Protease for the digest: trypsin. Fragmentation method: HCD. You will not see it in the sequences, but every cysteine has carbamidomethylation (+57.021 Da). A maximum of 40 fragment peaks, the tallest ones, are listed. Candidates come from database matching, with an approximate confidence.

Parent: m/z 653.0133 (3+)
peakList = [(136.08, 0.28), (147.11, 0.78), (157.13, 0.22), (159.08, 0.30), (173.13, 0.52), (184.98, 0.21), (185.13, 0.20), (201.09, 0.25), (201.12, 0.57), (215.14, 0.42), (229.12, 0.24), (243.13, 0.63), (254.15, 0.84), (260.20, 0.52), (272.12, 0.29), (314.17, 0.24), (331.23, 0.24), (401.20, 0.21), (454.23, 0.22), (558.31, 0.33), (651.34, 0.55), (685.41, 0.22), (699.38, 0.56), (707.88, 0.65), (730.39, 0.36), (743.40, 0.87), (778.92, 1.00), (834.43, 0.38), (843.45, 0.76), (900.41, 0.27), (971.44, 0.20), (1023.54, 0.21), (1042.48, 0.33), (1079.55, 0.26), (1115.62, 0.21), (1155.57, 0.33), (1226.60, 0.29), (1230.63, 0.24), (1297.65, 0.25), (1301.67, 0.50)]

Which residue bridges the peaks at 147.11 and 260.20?
The gap equals 113.09 and corresponds to leucine or isoleucine (L/I), which has a residue mass of 113.08.

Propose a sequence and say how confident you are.
ASLEAAIADAEQ[+0.9840]RGELAIK (almost certain, 99%)

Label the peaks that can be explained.
- y1, 147.11
- y2, 260.20
- y3, 331.23
- y10^2, 558.31
- y11, 1230.63
- y12, 1301.67
- y12^2, 651.34
- y13^2, 707.88
- y14^2, 743.40
- y15^2, 778.92
- y16^2, 843.45
- b2, 159.08
- b4, 401.20
- y16-H2O^2, 834.43
- b3-H2O, 254.15
- b5-H2O, 454.23
- int. AI-CO, 157.13
- int. SL-CO, 173.13
- int. AI, 185.13
- int. EA, 201.09
- int. SL, 201.12
- int. LE-CO, 215.14
- int. LE, 243.13
- int. EAA, 272.12
- int. LEA, 314.17